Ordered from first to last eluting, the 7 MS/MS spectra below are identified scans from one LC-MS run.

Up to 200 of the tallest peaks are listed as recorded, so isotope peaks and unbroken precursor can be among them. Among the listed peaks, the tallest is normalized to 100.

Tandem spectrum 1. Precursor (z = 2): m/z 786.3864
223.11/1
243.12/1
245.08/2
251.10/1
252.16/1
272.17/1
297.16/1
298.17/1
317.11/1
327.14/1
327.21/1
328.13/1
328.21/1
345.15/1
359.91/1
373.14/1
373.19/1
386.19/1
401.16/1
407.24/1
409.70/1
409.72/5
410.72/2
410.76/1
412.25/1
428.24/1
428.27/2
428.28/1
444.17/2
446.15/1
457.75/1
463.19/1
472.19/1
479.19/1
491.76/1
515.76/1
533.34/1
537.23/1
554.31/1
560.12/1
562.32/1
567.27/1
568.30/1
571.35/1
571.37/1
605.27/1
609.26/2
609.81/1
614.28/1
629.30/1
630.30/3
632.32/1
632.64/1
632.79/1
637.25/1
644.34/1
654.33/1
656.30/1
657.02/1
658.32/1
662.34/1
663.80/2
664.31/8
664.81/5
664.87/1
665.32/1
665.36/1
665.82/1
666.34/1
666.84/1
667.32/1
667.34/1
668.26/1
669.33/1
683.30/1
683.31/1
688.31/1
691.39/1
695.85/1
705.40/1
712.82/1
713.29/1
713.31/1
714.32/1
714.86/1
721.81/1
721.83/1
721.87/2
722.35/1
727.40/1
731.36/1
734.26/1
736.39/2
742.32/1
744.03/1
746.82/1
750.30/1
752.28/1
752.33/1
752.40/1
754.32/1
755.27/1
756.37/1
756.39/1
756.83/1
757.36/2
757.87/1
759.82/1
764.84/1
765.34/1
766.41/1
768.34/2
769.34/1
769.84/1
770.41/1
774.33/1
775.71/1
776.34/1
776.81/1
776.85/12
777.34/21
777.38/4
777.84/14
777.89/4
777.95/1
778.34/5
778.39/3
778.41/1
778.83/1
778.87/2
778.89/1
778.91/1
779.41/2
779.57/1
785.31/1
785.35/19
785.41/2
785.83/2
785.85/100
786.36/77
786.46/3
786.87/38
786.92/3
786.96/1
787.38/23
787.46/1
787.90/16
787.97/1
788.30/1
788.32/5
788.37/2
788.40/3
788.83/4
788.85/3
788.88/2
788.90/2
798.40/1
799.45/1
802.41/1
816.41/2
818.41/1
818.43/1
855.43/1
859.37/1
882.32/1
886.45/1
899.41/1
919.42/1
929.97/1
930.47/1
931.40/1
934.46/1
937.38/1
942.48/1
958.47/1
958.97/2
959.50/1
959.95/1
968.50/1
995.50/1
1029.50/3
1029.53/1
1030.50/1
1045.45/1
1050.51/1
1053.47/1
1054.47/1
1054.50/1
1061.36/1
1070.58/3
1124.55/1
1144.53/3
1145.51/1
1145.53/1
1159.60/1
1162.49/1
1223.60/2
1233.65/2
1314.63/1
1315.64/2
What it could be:
- EKGLDSSVSDEIHR | 90%
Mass error: -0.3 ppm
Intensity explained: 6%
Peaks accounted for: 297.16 -> b3-H2O, 428.24 -> b4, 554.31 -> y4, 629.30 -> y11++, 630.30 -> b6, 669.33 -> y5, 721.87 -> y13++, 756.37 -> y6, 777.38 -> precursor-H2O++, 777.89 -> precursor-H2O++ M+1, 778.39 -> precursor-H2O++ M+2, 798.40 -> b8-H2O, 816.41 -> b8, 855.43 -> y7, 942.48 -> y8, 1029.50 -> y9, 1030.50 -> y9 M+1, 1144.53 -> y10, 1145.53 -> y10 M+1, 1314.63 -> y12

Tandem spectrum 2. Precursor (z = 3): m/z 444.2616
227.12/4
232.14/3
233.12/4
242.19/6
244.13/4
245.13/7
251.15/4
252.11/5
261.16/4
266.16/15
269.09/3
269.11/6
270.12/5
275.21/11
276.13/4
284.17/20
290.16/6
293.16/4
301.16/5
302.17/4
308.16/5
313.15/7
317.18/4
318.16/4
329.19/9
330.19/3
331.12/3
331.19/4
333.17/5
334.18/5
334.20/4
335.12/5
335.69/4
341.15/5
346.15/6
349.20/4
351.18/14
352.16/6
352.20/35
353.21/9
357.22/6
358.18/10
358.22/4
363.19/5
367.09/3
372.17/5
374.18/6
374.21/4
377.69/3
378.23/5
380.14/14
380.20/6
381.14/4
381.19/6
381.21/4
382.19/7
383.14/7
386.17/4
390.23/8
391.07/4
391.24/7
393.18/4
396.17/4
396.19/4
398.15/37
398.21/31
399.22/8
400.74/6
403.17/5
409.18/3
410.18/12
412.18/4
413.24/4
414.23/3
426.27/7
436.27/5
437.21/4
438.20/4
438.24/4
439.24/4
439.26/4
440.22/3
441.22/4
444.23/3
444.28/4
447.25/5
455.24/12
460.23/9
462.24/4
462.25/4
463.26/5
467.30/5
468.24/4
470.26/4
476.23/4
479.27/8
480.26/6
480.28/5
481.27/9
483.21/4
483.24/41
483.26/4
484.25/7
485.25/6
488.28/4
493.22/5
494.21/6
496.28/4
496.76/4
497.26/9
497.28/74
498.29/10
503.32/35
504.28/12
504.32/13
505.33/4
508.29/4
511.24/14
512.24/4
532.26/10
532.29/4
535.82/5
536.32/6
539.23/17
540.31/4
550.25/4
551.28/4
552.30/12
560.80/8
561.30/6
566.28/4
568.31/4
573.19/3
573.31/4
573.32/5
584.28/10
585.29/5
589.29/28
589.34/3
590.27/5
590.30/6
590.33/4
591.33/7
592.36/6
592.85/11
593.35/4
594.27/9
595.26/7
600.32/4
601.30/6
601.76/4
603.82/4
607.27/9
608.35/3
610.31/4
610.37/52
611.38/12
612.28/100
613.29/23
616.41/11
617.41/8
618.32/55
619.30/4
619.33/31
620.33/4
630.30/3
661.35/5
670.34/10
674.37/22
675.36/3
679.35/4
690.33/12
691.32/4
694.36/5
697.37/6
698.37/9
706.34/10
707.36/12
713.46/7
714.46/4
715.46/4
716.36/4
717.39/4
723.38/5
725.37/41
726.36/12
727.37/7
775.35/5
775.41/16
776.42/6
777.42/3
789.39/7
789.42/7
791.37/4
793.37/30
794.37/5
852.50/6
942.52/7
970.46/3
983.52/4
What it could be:
- FLKDNPLLDKK | 90%
Mass error: -2.0 ppm
Intensity explained: 14%
Peaks accounted for: 244.13 -> b4-NH3++, 261.16 -> b2, 275.21 -> y2, 301.16 -> b5-NH3++, 390.23 -> y3, 463.26 -> y8-NH3++, 503.32 -> y4, 504.28 -> b4, 535.82 -> y9++, 536.32 -> y9++ M+1, 590.33 -> a5, 592.36 -> y10++, 600.32 -> b5-H2O, 601.30 -> b5-NH3, 616.41 -> y5, 617.41 -> y5 M+1, 618.32 -> b5, 619.33 -> b5 M+1, 620.33 -> b5 M+2, 697.37 -> b6-H2O, 713.46 -> y6, 942.52 -> y8

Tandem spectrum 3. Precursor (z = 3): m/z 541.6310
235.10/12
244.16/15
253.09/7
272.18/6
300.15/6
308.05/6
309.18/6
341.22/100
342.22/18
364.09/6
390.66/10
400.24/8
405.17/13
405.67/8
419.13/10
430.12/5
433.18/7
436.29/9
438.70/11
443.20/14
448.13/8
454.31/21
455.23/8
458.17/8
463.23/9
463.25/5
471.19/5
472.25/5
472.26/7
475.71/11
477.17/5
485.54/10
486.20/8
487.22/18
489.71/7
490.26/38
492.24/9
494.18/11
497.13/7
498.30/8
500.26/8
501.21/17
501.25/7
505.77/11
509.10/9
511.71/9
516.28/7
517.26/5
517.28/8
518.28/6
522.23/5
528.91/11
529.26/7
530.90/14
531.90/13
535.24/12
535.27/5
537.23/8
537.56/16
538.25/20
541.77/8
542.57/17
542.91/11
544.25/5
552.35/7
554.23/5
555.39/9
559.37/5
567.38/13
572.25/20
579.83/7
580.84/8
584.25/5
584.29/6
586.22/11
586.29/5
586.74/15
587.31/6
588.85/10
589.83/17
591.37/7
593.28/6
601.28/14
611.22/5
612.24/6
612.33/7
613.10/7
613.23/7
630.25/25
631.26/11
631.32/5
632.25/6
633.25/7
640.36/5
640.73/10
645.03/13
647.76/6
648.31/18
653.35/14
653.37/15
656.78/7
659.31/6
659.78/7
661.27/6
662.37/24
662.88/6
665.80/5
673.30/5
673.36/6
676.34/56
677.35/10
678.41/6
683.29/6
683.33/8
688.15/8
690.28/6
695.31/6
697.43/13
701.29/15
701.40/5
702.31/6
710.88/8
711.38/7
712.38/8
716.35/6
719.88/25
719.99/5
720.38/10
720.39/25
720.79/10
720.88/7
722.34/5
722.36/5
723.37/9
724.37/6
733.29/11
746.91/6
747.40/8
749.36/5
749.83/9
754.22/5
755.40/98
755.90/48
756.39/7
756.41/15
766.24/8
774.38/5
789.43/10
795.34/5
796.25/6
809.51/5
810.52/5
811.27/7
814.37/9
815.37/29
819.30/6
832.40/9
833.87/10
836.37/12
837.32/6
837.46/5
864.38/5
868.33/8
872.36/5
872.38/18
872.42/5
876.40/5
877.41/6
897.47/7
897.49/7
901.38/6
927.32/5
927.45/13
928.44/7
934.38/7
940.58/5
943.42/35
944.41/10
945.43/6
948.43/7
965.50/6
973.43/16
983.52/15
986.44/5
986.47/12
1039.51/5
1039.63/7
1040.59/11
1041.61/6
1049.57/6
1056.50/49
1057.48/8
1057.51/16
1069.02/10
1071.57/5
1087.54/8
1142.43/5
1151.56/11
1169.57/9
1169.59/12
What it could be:
- LADFHTELELLPPK | 99%
Mass error: -0.2 ppm
Intensity explained: 27%
Peaks accounted for: 244.16 -> y2, 300.15 -> b3, 341.22 -> y3, 342.22 -> y3 M+1, 436.29 -> y4-H2O, 454.31 -> y4, 455.23 -> b8-H2O++, 501.21 -> internal DFHT, 567.38 -> y5, 579.83 -> y10-H2O++, 584.29 -> b5, 653.37 -> y11-H2O++, 662.37 -> y11++, 678.41 -> y6-H2O, 710.88 -> y12-H2O++, 711.38 -> y12-H2O++ M+1, 719.88 -> y12++, 755.40 -> y13++, 755.90 -> y13++ M+1, 756.41 -> y13++ M+2, 809.51 -> y7, 810.52 -> y7 M+1, 814.37 -> b7, 927.45 -> b8, 1056.50 -> b9, 1057.51 -> b9 M+1, 1151.56 -> b10-H2O, 1169.59 -> b10

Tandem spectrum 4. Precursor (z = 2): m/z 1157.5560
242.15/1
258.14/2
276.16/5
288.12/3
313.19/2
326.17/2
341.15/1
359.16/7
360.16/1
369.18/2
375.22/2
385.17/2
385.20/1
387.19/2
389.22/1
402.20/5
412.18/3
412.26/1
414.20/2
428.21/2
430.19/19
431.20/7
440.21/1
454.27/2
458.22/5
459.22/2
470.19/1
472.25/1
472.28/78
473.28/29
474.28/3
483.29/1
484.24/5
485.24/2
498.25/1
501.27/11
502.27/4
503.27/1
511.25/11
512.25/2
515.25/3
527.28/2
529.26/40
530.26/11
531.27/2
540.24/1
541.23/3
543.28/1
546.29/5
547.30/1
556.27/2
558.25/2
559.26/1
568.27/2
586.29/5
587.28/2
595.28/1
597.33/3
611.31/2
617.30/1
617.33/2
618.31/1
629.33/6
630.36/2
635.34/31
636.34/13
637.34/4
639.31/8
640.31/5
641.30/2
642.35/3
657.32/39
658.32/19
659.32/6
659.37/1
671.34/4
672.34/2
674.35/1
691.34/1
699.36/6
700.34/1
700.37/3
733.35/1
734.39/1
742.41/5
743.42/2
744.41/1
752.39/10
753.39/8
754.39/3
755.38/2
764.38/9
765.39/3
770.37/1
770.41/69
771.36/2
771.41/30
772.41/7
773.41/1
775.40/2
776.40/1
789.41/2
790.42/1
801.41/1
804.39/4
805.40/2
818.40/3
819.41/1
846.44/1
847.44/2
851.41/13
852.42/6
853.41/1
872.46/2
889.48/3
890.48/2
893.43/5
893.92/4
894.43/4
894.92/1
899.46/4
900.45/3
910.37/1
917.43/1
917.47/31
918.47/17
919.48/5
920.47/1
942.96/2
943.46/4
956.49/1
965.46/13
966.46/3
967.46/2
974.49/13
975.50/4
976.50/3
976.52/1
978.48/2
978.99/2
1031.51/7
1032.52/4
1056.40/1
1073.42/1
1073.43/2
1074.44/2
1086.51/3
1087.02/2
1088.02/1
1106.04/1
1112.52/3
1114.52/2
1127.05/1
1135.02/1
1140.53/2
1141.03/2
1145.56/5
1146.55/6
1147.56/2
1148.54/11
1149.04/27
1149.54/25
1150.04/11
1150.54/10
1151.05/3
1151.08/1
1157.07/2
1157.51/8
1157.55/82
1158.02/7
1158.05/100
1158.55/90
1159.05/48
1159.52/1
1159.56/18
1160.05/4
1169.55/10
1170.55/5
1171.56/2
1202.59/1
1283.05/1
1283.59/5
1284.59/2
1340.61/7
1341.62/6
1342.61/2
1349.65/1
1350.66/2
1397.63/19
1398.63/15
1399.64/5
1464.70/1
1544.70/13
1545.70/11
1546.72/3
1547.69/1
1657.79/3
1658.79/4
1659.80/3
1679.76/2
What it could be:
- AATDAVQIFGGNGFNSEYPVEK | 99%
Mass error: +2.6 ppm
Intensity explained: 85%
Peaks accounted for: 242.15 -> internal QI, 258.14 -> y2-H2O, 276.16 -> y2, 288.12 -> internal ATD, 326.17 -> internal PVE, 341.15 -> b4-H2O, 359.16 -> b4, 360.16 -> b4 M+1, 375.22 -> y3, 387.19 -> internal TDAV, 389.22 -> internal QIF, 402.20 -> a5, 412.18 -> b5-H2O, 412.26 -> internal AVQI, 430.19 -> b5, 431.20 -> b5 M+1, 454.27 -> y4-H2O, 472.28 -> y4, 473.28 -> y4 M+1, 474.28 -> y4 M+2, 501.27 -> a6, 502.27 -> a6 M+1, 503.27 -> a6 M+2, 511.25 -> b6-H2O, 529.26 -> b6, 530.26 -> b6 M+1, 617.33 -> y5-H2O, 618.31 -> y5-NH3, 629.33 -> a7, 635.34 -> y5, 636.34 -> y5 M+1, 637.34 -> y5 M+2, 639.31 -> b7-H2O, 657.32 -> b7, 658.32 -> b7 M+1, 659.32 -> b7 M+2, 742.41 -> a8, 743.42 -> a8 M+1, 752.39 -> b8-H2O, 753.39 -> b8-NH3, 754.39 -> b8-NH3 M+1, 764.38 -> y6, 765.39 -> y6 M+1, 770.41 -> b8, 771.41 -> b8 M+1, 772.41 -> b8 M+2, 773.41 -> b8 M+3, 851.41 -> y7, 852.42 -> y7 M+1, 853.41 -> y7 M+2, 889.48 -> a9, 890.48 -> a9 M+1, 893.43 -> y16++, 893.92 -> y16++ M+1, 894.43 -> y16++ M+2, 899.46 -> b9-H2O, 900.45 -> b9-NH3, 917.47 -> b9, 918.47 -> b9 M+1, 919.48 -> b9 M+2, 920.47 -> b9 M+3, 942.96 -> y17++, 943.46 -> y17++ M+1, 956.49 -> b10-H2O, 965.46 -> y8, 966.46 -> y8 M+1, 967.46 -> y8 M+2, 974.49 -> b10, 975.50 -> b10 M+1, 978.48 -> y18++, 978.99 -> y18++ M+1, 1031.51 -> b11, 1032.52 -> b11 M+1, 1086.51 -> y20++, 1087.02 -> y20++ M+1, 1112.52 -> y9, 1145.56 -> b12, 1146.55 -> b12 M+1, 1147.56 -> b12 M+2, 1148.54 -> precursor-H2O++, 1149.04 -> precursor-NH3++, 1149.54 -> precursor-NH3++ M+1, 1150.04 -> precursor-NH3++ M+2, 1150.54 -> precursor-NH3++ M+3, 1157.55 -> precursor++, 1158.05 -> precursor++ M+1, 1158.55 -> precursor++ M+2, 1159.05 -> precursor++ M+3, 1169.55 -> y10, 1170.55 -> y10 M+1, 1171.56 -> y10 M+2, 1202.59 -> b13, 1283.59 -> y11, 1284.59 -> y11 M+1, 1340.61 -> y12, 1341.62 -> y12 M+1, 1342.61 -> y12 M+2, 1349.65 -> b14, 1397.63 -> y13, 1398.63 -> y13 M+1, 1399.64 -> y13 M+2, 1544.70 -> y14, 1545.70 -> y14 M+1, 1657.79 -> y15, 1658.79 -> y15 M+1, 1659.80 -> y15 M+2, 1679.76 -> b17

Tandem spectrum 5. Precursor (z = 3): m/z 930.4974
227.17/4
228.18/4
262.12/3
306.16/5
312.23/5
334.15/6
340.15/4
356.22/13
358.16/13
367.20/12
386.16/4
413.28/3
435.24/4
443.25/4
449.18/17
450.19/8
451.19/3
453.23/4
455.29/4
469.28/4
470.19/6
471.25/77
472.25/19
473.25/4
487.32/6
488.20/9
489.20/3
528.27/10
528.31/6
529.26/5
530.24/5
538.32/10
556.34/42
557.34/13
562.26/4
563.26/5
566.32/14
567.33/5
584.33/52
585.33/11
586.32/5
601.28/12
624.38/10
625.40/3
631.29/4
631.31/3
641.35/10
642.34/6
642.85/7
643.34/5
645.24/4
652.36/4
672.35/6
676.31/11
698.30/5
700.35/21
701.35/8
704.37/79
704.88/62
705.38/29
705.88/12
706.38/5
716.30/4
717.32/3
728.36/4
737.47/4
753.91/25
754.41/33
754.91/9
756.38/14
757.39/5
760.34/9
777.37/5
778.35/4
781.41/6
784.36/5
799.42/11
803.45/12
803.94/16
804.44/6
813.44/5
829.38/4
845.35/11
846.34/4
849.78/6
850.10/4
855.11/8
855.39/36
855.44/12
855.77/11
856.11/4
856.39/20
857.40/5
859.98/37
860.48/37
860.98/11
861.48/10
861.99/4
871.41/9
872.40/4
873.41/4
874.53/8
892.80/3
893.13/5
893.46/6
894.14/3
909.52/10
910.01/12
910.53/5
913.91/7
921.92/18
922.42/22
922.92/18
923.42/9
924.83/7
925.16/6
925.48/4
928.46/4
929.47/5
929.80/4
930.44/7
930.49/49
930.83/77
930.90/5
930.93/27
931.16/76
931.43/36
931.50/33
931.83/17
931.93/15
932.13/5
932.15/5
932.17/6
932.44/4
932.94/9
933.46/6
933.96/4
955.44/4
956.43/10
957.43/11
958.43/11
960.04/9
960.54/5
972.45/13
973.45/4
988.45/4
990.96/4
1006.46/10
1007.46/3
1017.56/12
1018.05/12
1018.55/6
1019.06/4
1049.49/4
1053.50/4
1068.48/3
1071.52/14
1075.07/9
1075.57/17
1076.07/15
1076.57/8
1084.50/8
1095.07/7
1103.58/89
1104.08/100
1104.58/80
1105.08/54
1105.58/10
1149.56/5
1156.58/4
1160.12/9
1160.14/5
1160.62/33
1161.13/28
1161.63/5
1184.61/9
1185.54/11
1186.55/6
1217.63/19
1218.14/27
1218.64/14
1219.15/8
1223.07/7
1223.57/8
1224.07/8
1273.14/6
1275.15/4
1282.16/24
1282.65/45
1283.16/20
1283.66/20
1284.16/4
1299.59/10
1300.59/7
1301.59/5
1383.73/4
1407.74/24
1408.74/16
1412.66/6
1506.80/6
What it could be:
- LLDEIGDDTVIVVPGTYDHIHQVLK | 95%
Mass error: +2.0 ppm
Intensity explained: 62%
Peaks accounted for: 227.17 -> b2, 443.25 -> a4, 453.23 -> b4-H2O, 471.25 -> b4, 472.25 -> b4 M+1, 473.25 -> b4 M+2, 487.32 -> y4, 556.34 -> a5, 557.34 -> a5 M+1, 566.32 -> b5-H2O, 584.33 -> b5, 585.33 -> b5 M+1, 624.38 -> y5, 641.35 -> b6, 704.37 -> y12++, 704.88 -> y12++ M+1, 705.38 -> y12++ M+2, 705.88 -> y12++ M+3, 737.47 -> y6, 753.91 -> y13++, 754.41 -> y13++ M+1, 754.91 -> y13++ M+2, 756.38 -> b7, 757.39 -> b7 M+1, 803.45 -> y14++, 803.94 -> y14++ M+1, 804.44 -> y14++ M+2, 855.11 -> y23+++, 855.44 -> y23+++ M+1, 855.77 -> y23+++ M+2, 856.11 -> y23+++ M+3, 859.98 -> y15++, 860.48 -> y15++ M+1, 860.98 -> y15++ M+2, 861.48 -> y15++ M+3, 871.41 -> b8, 872.40 -> b8 M+1, 874.53 -> y7, 892.80 -> y24+++, 893.13 -> y24+++ M+1, 893.46 -> y24+++ M+2, 909.52 -> y16++, 910.01 -> y16++ M+1, 924.83 -> precursor-NH3+++, 925.16 -> precursor-NH3+++ M+1, 930.49 -> precursor+++, 930.83 -> precursor+++ M+1, 931.16 -> precursor+++ M+2, 931.50 -> precursor+++ M+3, 960.04 -> y17++, 960.54 -> y17++ M+1, 972.45 -> b9, 973.45 -> b9 M+1, 1017.56 -> y18++, 1018.05 -> y18++ M+1, 1018.55 -> y18++ M+2, 1019.06 -> y18++ M+3, 1053.50 -> b10-H2O, 1071.52 -> b10, 1075.07 -> y19++, 1075.57 -> y19++ M+1, 1076.07 -> y19++ M+2, 1076.57 -> y19++ M+3, 1095.07 -> y20-NH3++, 1103.58 -> y20++, 1104.08 -> y20++ M+1, 1104.58 -> y20++ M+2, 1105.08 -> y20++ M+3, 1160.12 -> y21++, 1184.61 -> b11, 1273.14 -> y23-H2O++, 1282.16 -> y23++, 1282.65 -> y23++ M+1, 1283.16 -> y23++ M+2, 1283.66 -> y23++ M+3, 1407.74 -> y12, 1408.74 -> y12 M+1, 1506.80 -> y13
Likely co-fragmented peptide: FWDLNTQTPFDEYGK (2+), giving 367.20 -> y3, 449.18 -> b3, 562.26 -> b4, 676.31 -> b5, 855.39 -> y7, 956.43 -> y8, 1084.50 -> y9, 1185.54 -> y10, 1299.59 -> y11, 1412.66 -> y12

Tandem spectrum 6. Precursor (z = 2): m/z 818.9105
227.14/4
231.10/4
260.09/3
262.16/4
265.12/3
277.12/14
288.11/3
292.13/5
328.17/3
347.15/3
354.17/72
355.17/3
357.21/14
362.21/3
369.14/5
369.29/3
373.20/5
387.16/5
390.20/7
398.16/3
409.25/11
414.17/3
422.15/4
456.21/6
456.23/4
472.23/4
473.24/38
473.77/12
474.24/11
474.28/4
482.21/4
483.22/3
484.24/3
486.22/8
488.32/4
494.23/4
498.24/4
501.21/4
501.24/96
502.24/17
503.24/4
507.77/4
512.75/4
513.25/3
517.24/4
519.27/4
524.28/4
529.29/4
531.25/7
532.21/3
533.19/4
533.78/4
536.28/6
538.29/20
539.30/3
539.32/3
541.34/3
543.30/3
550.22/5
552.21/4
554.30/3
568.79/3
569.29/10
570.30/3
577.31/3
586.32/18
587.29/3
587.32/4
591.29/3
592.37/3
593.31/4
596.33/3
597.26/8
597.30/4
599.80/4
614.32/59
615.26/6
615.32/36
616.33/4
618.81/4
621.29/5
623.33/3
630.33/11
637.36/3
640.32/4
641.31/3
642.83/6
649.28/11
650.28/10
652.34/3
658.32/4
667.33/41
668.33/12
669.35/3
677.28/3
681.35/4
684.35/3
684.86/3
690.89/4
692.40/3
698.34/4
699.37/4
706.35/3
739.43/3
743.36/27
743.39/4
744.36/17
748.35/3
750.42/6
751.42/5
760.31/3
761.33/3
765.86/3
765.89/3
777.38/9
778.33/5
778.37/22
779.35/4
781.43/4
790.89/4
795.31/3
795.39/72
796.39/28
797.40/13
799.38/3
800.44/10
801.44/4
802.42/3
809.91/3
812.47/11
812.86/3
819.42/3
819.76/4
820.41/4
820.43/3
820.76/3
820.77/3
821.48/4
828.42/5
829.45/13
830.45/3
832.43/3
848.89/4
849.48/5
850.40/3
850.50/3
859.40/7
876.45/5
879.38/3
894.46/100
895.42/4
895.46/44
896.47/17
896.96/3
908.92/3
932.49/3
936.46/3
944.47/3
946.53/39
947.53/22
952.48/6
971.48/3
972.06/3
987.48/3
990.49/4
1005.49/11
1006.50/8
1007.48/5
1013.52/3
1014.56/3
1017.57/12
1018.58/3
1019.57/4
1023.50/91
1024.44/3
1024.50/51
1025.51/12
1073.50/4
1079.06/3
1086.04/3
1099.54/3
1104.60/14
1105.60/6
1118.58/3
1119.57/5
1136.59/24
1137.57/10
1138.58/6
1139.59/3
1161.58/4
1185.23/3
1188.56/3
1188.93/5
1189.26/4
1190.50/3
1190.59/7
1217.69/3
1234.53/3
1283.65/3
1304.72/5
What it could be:
- (-17.03)-QLEFLEVQEEYVK | 99%
Mass error: +2.0 ppm
Intensity explained: 59%
Peaks accounted for: 277.12 -> internal EF, 354.17 -> b3, 355.17 -> b3 M+1, 409.25 -> y3, 473.24 -> a4, 474.24 -> a4 M+1, 486.22 -> internal EVQE, 501.24 -> b4, 502.24 -> b4 M+1, 503.24 -> b4 M+2, 538.29 -> y4, 539.30 -> y4 M+1, 550.22 -> internal QEEY, 568.79 -> y9++, 586.32 -> a5, 587.32 -> a5 M+1, 614.32 -> b5, 615.32 -> b5 M+1, 616.33 -> b5 M+2, 667.33 -> y5, 668.33 -> y5 M+1, 698.34 -> y11-NH3++, 743.36 -> b6, 744.36 -> b6 M+1, 777.38 -> y6-H2O, 778.37 -> y6-NH3, 795.39 -> y6, 796.39 -> y6 M+1, 797.40 -> y6 M+2, 809.91 -> precursor-H2O++, 876.45 -> y7-H2O, 894.46 -> y7, 895.46 -> y7 M+1, 896.47 -> y7 M+2, 952.48 -> b8-H2O, 1005.49 -> y8-H2O, 1006.50 -> y8-H2O M+1, 1023.50 -> y8, 1024.50 -> y8 M+1, 1025.51 -> y8 M+2, 1099.54 -> b9, 1118.58 -> y9-H2O, 1136.59 -> y9, 1283.65 -> y10

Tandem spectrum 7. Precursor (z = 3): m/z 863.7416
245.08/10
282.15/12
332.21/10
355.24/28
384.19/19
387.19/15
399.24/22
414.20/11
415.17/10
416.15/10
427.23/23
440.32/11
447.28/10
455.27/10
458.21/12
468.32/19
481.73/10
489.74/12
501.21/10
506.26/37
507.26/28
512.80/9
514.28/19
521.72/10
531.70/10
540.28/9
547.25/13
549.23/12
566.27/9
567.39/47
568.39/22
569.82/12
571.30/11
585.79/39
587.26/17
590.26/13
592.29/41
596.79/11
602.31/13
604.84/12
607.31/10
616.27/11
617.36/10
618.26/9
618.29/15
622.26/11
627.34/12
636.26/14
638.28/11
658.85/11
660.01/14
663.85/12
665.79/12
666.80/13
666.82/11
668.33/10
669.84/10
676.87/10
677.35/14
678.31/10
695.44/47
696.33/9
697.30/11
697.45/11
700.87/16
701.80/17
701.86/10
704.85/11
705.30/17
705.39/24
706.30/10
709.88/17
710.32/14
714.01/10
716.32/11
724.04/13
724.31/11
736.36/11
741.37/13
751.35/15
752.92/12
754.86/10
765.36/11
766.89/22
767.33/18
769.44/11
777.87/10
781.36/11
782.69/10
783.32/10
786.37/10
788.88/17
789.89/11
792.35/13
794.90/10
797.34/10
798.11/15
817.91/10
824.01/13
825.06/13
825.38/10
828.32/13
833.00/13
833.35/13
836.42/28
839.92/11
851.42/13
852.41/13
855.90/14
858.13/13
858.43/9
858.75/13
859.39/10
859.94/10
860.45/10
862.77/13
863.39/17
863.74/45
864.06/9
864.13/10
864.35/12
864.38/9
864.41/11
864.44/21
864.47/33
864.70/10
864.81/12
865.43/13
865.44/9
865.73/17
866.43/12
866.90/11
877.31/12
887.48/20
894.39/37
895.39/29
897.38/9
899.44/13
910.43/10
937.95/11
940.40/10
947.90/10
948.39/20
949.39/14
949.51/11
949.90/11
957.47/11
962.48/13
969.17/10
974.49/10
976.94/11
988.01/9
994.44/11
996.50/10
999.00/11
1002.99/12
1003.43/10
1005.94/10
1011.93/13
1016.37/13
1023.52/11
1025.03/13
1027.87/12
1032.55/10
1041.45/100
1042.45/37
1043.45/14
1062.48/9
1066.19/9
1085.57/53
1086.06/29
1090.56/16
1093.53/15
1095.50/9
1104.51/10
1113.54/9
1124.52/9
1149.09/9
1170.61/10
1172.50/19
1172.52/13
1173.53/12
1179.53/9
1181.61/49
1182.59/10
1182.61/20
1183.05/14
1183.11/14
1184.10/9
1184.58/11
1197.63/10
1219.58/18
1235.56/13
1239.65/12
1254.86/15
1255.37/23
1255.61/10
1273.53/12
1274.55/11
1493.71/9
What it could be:
- LIQLVQPTMYETMFDGDTPFDK | 90%
Mass error: -5.7 ppm
Intensity explained: 22%
Peaks accounted for: 355.24 -> b3, 440.32 -> a4, 458.21 -> internal QPTM, 468.32 -> b4, 506.26 -> y4, 567.39 -> b5, 568.39 -> b5 M+1, 607.31 -> y5, 622.26 -> internal PTMYE, 695.44 -> b6, 701.80 -> y12++, 705.30 -> y6-NH3, 783.32 -> y13++, 863.74 -> precursor+++, 894.39 -> y8, 895.39 -> y8 M+1, 947.90 -> y16++, 948.39 -> y16++ M+1, 1003.43 -> y17-NH3++, 1011.93 -> y17++, 1041.45 -> y9, 1042.45 -> y9 M+1, 1043.45 -> y9 M+2, 1170.61 -> b10-NH3, 1172.50 -> y10, 1273.53 -> y11

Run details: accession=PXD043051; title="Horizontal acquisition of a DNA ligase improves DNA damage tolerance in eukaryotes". Sampled organism(s): Adineta vaga. Digest: trypsin. MS/MS acquired on timsTOF Pro.